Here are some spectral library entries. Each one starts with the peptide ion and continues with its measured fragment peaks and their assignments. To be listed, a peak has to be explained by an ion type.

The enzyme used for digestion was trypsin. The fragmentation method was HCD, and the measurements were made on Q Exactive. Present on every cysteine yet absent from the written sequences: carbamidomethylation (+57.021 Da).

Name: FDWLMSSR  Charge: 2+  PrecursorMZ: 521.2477
86.097 100 imm(L/I)
120.081 78 imm(F)
159.092 69 imm(W)
175.119 20 y1
235.108 16 a2
263.103 14 b2
349.183 15 y3
449.181 10 b3
480.224 57 y4
593.308 41 y5
779.388 34 y6
894.413 16 y7
Confidence: firm